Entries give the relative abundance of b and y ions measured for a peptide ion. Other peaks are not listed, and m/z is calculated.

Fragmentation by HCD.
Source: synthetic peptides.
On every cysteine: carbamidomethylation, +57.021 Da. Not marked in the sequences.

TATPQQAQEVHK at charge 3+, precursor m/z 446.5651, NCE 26
> 147.113:6.5 y1
> 173.092:42.5 b2
> 274.140:9.4 b3
> 284.172:8.6 y2
> 320.674:2.2 y5 2+
> 356.193:4.1 y6 2+
> 383.240:3.6 y3
> 484.251:7.4 y8 2+
> 499.251:3.7 b5
> 512.283:7.6 y4
> 532.778:100.0 y9 2+
> 583.302:75.0 y10 2+
> 618.820:4.5 y11 2+
> 627.310:2.7 b6
> 640.341:16.0 y5
> 711.378:16.6 y6
> 839.437:11.0 y7
> 967.496:5.1 y8
> 1064.548:1.5 y9

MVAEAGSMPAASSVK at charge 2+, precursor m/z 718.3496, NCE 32
> 147.113:4.4 y1
> 231.116:71.2 b2
> 246.181:2.2 y2
> 302.153:37.8 b3
> 330.190:2.7 y7 2+
> 333.213:7.7 y3
> 420.245:18.2 y4
> 431.196:11.8 b4
> 491.282:10.5 y5
> 502.233:2.7 b5
> 559.254:1.3 b6
> 562.320:3.2 y6
> 646.286:1.8 b7
> 659.372:100.0 y7
> 777.327:1.3 b8
> 790.413:21.2 y8
> 877.445:21.6 y9
> 934.466:80.3 y10
> 1005.503:68.0 y11
> 1134.546:21.1 y12
> 1205.583:48.2 y13
> 1304.651:1.2 y14

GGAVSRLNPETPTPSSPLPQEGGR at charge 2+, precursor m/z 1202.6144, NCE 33
> 175.119:33.7 y1
> 285.156:14.0 b4
> 289.162:100.0 y3
> 418.204:13.6 y4
> 528.289:26.4 b6
> 641.373:11.1 b7
> 643.316:62.6 y6
> 755.416:77.1 b8
> 853.453:39.2 y8
> 940.485:19.5 y9
> 981.511:91.3 b10
> 1082.559:26.6 b11
> 1124.569:47.2 y11
> 1280.659:25.2 b13
> 1322.670:60.7 y13
> 1423.718:56.6 y14
> 1464.744:15.0 b15
> 1551.776:8.6 b16
> 1649.813:47.9 y16

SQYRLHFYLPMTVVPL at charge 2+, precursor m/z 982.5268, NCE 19
> 229.155:17.0 y2
> 328.223:3.4 y3
> 604.814:1.0 b9 2+
> 648.346:0.6 b5
> 718.861:2.2 b11 2+
> 756.432:4.6 y7
> 769.385:7.3 b12 2+
> 785.405:2.0 b6
> 818.919:25.5 b13 2+
> 868.453:100.0 b14 2+
> 916.979:2.3 b15 2+
> 932.474:1.6 b7
> 1095.537:2.3 b8
> 1208.621:9.7 b9
> 1436.714:0.7 b11
> 1636.830:2.6 b13
> 1735.899:9.2 b14

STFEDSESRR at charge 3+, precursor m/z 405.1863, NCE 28
> 175.119:1.9 y1
> 189.087:9.4 b2
> 209.630:1.7 y3 2+
> 317.667:10.3 y5 2+
> 375.180:9.0 y6 2+
> 418.252:1.2 y3
> 439.702:27.9 y7 2+
> 513.236:100.0 y8 2+
> 563.760:11.0 y9 2+

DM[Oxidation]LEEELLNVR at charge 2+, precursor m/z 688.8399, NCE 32
> 175.119:24.0 y1
> 263.070:100.0 b2
> 274.187:8.5 y2
> 376.154:23.2 b3
> 388.230:20.7 y3
> 501.314:26.3 y4
> 505.196:9.0 b4
> 614.398:24.7 y5
> 634.239:2.4 b5
> 743.441:37.8 y6
> 763.281:4.3 b6
> 872.484:71.9 y7
> 1001.526:72.3 y8
> 1114.610:68.1 y9

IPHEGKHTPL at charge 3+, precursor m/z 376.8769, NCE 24
> 132.102:3.0 y1
> 211.144:4.0 b2
> 229.155:21.3 y2
> 330.202:3.1 y3
> 391.214:1.5 y7 2+
> 450.738:7.4 b8 2+
> 459.743:22.7 y8 2+
> 499.264:24.5 b9 2+
> 508.270:100.0 y9 2+
> 652.378:3.0 y6
> 781.420:5.4 y7

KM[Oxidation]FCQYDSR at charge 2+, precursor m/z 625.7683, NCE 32
> 175.119:5.5 y1
> 262.151:100.0 y2
> 276.138:6.3 b2
> 377.178:5.2 y3
> 414.669:1.6 y6 2+
> 423.206:2.0 b3
> 488.203:2.0 y7 2+
> 540.241:7.6 y4
> 561.721:2.4 y8 2+
> 583.237:0.7 b4
> 668.300:12.4 y5
> 711.295:0.8 b5
> 828.331:23.7 y6
> 874.359:0.6 b6
> 975.399:65.6 y7
> 989.386:13.3 b7
> 1122.434:18.0 y8

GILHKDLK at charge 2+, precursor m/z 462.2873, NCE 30
> 147.113:100.0 y1
> 171.113:19.9 b2
> 260.197:23.5 y2
> 320.692:22.1 y5 2+
> 375.224:13.2 y3
> 377.235:31.4 y6 2+
> 421.256:5.0 b4
> 503.319:17.3 y4
> 549.351:4.0 b5
> 640.378:34.4 y5
> 664.378:16.6 b6
> 753.462:31.7 y6

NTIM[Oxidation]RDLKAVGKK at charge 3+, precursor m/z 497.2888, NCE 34
> 147.113:68.2 y1
> 216.098:37.4 b2
> 251.671:3.4 y5 2+
> 275.208:9.2 y2
> 315.719:20.2 y6 2+
> 329.182:3.9 b3
> 332.229:26.0 y3
> 372.261:96.0 y7 2+
> 374.176:2.3 b6 2+
> 431.298:27.7 y4
> 494.766:2.8 b8 2+
> 502.335:100.0 y5
> 507.825:4.9 y9 2+
> 530.284:13.6 b9 2+
> 579.819:8.7 b10 2+
> 581.342:31.4 y10 2+
> 608.329:3.9 b11 2+
> 630.430:21.7 y6
> 637.884:62.0 y11 2+
> 672.377:32.1 b12 2+
> 688.408:23.8 y12 2+
> 743.514:3.2 y7
> 747.345:61.3 b6
> 860.429:14.0 b7
> 988.524:2.5 b8
> 1059.562:2.8 b9
> 1158.630:2.0 b10

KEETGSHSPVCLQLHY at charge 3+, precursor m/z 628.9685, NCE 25
> 182.081:10.6 y1
> 258.145:3.5 b2
> 319.140:39.1 y2
> 385.177:40.1 b7 2+
> 387.187:2.2 b3
> 428.693:100.0 b8 2+
> 432.224:7.8 y3
> 477.220:6.1 b9 2+
> 488.235:6.2 b4
> 515.263:92.8 y8 2+
> 526.754:20.1 b10 2+
> 558.779:35.1 y9 2+
> 560.283:8.0 y4
> 606.769:10.7 b11 2+
> 627.308:5.0 y10 2+
> 632.289:7.6 b6
> 663.311:9.4 b12 2+
> 673.367:9.3 y5
> 699.335:5.6 y12 2+
> 727.341:34.2 b13 2+
> 749.859:10.1 y13 2+
> 769.348:19.4 b7
> 783.883:31.1 b14 2+
> 814.380:26.8 y14 2+
> 833.397:29.2 y6
> 852.412:4.8 b15 2+
> 856.380:34.3 b8
> 878.902:48.8 y15 2+
> 932.466:7.9 y7
> 1029.519:52.2 y8
> 1116.551:9.5 y9

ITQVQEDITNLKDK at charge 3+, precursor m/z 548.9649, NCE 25
> 147.113:2.6 y1
> 215.139:36.7 b2
> 262.140:4.0 y2
> 309.184:0.6 y5 2+
> 343.198:5.9 b3
> 359.708:3.8 y6 2+
> 390.235:3.4 y3
> 416.250:5.3 y7 2+
> 442.266:4.6 b4
> 473.764:2.1 y8 2+
> 503.319:2.1 y4
> 538.285:7.6 y9 2+
> 570.325:1.3 b5
> 602.314:21.9 y10 2+
> 617.362:5.6 y5
> 651.849:52.6 y11 2+
> 699.367:1.8 b6
> 715.878:100.0 y12 2+
> 718.409:11.7 y6
> 749.891:1.5 b13 2+
> 766.402:99.6 y13 2+
> 814.394:4.8 b7
> 831.493:3.6 y7
> 927.478:0.5 b8
> 946.520:3.3 y8
> 1075.563:4.4 y9
> 1142.569:0.5 b10
> 1203.622:4.5 y10
> 1302.690:1.6 y11

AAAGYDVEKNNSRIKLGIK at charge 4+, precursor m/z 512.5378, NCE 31
> 136.074:10.1 imm. Y
> 143.081:23.0 b2
> 147.113:5.9 y1
> 214.119:1.7 b3
> 260.197:1.1 y2
> 271.140:0.3 b4
> 317.218:1.3 y3
> 424.270:0.3 y11 3+
> 430.302:0.8 y4
> 457.811:0.2 y8 2+
> 467.284:0.3 y12 3+
> 500.307:2.8 y13 3+
> 514.832:0.4 y9 2+
> 538.649:6.2 y14 3+
> 558.397:0.3 y5
> 571.854:2.9 y10 2+
> 593.004:14.1 y15 3+
> 612.011:40.6 y16 3+
> 635.690:100.0 y17 3+
> 635.901:7.6 y11 2+
> 659.369:21.4 y18 3+
> 671.481:0.4 y6
> 700.423:12.0 y12 2+
> 749.957:8.2 y13 2+
> 807.470:13.2 y14 2+
> 889.002:3.1 y15 2+
> 917.513:4.3 y16 2+